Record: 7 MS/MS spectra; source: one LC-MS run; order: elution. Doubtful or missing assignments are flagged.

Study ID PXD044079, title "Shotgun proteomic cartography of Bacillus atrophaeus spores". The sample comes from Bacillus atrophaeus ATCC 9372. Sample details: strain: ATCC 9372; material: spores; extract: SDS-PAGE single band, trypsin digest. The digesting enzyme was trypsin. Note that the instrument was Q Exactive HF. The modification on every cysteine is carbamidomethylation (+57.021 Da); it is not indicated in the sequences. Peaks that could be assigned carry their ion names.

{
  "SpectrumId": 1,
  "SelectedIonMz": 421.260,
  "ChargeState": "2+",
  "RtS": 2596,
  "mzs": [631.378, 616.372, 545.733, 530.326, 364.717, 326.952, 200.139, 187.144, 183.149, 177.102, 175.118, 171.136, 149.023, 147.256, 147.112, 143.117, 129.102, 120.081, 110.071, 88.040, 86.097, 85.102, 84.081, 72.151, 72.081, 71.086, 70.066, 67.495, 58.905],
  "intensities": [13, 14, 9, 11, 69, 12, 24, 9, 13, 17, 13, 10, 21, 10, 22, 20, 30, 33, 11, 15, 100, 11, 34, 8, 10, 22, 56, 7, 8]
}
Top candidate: no peptide assigned

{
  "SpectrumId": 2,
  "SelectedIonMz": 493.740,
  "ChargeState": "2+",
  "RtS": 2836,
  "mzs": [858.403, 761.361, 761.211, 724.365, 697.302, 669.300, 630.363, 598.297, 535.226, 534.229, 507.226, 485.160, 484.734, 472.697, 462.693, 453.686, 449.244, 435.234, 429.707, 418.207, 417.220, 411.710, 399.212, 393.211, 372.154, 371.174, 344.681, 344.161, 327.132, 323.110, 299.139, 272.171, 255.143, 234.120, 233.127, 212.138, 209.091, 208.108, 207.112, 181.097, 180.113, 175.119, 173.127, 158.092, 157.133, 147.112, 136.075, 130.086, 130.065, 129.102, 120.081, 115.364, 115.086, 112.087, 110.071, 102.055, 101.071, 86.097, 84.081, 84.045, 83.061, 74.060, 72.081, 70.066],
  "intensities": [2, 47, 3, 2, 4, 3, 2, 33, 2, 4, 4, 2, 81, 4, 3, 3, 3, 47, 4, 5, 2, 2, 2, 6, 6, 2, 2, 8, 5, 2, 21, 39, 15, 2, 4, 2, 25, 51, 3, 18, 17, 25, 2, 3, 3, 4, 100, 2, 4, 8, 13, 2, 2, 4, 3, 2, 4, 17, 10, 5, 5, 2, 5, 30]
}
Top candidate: no reliable match

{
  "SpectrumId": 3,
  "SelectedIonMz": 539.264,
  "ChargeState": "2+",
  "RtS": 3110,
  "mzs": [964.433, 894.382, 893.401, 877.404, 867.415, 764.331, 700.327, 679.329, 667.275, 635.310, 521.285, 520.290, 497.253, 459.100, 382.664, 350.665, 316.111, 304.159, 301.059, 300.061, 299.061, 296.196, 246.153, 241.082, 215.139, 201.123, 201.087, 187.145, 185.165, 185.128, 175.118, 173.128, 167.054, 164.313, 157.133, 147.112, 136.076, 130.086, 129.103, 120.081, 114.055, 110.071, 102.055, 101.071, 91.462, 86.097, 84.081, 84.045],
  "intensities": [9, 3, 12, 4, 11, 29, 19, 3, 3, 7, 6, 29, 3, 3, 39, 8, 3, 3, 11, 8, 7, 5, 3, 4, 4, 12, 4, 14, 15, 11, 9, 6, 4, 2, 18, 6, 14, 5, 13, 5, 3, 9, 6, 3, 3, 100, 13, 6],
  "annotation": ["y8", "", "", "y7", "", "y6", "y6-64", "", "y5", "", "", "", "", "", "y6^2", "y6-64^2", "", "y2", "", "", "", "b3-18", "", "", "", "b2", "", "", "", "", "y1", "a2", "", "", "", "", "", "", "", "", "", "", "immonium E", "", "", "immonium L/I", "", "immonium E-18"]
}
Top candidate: LSLPM[Oxidation]SEER
Match probability: 0.65
Alternative assignments: none in contention

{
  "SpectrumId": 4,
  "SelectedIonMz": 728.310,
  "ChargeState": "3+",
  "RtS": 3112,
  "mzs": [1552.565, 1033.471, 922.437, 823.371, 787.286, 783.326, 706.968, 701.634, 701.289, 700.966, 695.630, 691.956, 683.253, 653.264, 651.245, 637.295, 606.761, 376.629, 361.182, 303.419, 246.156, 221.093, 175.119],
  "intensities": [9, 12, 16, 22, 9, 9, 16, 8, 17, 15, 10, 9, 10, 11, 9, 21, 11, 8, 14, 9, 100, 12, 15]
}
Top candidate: no confident match

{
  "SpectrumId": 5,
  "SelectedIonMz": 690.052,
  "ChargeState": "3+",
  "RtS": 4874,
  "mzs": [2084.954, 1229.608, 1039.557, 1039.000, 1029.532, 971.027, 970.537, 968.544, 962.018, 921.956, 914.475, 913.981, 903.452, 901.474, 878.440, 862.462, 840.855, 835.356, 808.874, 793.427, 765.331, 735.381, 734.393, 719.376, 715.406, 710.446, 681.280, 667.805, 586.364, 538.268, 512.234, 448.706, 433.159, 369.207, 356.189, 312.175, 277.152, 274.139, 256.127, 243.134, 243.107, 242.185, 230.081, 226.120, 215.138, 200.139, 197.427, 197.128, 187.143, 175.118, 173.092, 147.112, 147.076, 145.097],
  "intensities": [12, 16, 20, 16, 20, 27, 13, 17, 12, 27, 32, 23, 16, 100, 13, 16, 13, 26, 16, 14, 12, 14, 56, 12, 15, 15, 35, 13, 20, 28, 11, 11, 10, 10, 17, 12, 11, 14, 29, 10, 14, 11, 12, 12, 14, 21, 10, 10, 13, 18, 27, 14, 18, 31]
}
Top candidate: unidentified

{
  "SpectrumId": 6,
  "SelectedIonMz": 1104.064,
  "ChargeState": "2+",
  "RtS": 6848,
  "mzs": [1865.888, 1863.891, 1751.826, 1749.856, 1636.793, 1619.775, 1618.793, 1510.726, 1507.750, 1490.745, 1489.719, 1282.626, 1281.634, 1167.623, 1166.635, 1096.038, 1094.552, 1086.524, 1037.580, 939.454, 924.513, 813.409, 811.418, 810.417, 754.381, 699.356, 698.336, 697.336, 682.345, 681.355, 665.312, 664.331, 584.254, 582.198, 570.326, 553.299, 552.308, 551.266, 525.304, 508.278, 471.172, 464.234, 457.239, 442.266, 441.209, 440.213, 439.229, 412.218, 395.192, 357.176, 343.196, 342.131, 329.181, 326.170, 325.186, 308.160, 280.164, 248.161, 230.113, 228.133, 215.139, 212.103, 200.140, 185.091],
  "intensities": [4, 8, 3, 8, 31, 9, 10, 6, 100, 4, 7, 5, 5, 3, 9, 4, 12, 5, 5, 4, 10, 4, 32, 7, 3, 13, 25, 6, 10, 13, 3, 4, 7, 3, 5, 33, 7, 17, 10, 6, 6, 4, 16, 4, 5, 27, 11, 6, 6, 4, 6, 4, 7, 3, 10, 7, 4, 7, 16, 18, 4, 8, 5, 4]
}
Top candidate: no peptide assigned

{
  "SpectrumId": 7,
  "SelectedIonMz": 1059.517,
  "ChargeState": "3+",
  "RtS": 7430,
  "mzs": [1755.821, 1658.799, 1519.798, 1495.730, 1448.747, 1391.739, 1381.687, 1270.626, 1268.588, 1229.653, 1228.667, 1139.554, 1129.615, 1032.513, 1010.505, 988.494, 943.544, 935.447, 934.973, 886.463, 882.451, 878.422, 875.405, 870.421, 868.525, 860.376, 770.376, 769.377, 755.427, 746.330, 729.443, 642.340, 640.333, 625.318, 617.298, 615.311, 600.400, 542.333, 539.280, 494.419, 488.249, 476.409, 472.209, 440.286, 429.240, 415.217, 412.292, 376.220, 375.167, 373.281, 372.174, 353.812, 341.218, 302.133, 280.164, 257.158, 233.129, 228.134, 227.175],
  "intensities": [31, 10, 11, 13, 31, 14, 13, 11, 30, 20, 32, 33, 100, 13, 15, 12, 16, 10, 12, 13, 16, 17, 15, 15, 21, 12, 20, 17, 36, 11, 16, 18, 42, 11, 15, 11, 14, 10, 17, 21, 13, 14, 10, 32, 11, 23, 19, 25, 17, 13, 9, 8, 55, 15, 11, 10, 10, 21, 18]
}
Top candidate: none found